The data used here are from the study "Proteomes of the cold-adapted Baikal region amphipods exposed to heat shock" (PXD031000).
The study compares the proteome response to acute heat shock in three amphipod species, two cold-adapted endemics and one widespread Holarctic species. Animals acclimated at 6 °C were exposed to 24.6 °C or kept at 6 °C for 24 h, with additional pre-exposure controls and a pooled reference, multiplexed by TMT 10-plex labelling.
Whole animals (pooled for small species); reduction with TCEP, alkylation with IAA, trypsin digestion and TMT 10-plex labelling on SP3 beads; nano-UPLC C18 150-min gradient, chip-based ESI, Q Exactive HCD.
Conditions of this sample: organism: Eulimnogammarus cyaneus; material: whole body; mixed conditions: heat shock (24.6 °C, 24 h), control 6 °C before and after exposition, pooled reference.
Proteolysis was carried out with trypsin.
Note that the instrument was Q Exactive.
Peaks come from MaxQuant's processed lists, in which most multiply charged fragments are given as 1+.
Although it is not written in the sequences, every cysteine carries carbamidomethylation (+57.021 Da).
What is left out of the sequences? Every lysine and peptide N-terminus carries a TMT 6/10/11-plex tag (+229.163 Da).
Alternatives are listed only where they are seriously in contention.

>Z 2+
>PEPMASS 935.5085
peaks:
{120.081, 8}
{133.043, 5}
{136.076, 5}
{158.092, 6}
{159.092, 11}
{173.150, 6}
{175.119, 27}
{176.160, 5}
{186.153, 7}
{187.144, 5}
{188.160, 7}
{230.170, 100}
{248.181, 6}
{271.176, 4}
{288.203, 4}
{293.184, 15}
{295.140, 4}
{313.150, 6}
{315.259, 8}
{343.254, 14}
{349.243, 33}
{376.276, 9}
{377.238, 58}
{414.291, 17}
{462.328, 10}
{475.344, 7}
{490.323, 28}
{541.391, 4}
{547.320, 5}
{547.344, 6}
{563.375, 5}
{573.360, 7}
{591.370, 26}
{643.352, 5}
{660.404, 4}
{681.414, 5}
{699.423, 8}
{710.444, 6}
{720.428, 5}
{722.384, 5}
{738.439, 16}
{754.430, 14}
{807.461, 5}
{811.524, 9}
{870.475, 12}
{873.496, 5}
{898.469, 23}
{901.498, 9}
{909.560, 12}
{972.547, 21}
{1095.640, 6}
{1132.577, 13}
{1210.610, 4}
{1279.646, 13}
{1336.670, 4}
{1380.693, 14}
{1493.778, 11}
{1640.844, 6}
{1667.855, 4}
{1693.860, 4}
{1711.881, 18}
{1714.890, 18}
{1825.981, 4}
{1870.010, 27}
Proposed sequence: FLTFCPTNLGTTIR, 0.99
Modified residues: only the fixed ones | Monoisotopic mass: 1869.0021 Da | Precursor mass error: +0.2 ppm | Explained intensity: 63% | Bond coverage: 9 of 13
Fragment ions:
* 120.081 = F immonium
* 133.043 = C(cam) immonium
* 158.092 = y1-NH3
* 175.119 = y1
* 230.170 = tag ion
* 271.176 = y2-NH3
* 288.203 = y2
* 295.140 = int(PTN-H2O)
* 313.150 = int(PTN)
* 349.243 = a1
* 377.238 = b1
* 462.328 = a2
* 490.323 = b2
* 547.320 = y5
* 563.375 = a3
* 573.360 = b3-H2O
* 591.370 = b3
* 660.404 = y6
* 710.444 = a4
* 720.428 = b4-H2O
* 738.439 = b4
* 870.475 = a5
* 898.469 = b5
* 972.547 = y9
* 1132.577 = y10
* 1210.610 = b8
* 1279.646 = y11
* 1493.778 = y13
* 1870.010 = prec